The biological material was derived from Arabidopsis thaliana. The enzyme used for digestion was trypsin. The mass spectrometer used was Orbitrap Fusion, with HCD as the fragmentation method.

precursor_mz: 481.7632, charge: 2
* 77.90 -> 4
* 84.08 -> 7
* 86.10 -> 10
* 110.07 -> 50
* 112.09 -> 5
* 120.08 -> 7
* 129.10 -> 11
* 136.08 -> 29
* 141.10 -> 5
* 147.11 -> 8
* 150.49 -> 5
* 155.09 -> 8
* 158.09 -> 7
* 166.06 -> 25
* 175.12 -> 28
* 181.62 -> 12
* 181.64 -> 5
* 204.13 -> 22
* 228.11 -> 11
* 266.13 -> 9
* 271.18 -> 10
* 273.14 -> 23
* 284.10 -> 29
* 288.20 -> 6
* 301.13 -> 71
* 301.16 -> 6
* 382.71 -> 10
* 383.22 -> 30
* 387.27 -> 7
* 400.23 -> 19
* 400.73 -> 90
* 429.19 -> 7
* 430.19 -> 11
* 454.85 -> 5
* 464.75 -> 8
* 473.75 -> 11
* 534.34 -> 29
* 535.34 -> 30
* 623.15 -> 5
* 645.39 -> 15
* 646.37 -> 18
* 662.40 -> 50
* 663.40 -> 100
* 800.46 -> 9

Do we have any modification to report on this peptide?
None to report.

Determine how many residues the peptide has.
It contains 7 residues.

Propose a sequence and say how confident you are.
YHQFVLR
Estimated confidence: 0.99

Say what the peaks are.
175.12 [y1+]; 288.20 [y2+]; 387.27 [y3+]; 534.34 [y4+]; 662.40 [y5+]; 400.23 [y6++]; 301.13 [b2+]; 429.19 [b3+]; 158.09 [y1-NH3+]; 271.18 [y2-NH3+]; 273.14 [a2+]; 266.13 [int HQ]; 86.10 [immonium L/I]; 110.07 [immonium H]; 112.09 [immonium R-NH3]; 120.08 [immonium F]; 136.08 [immonium Y]

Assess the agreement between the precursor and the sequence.
The mass error is -1.6 ppm, as the calculated m/z is 481.7640.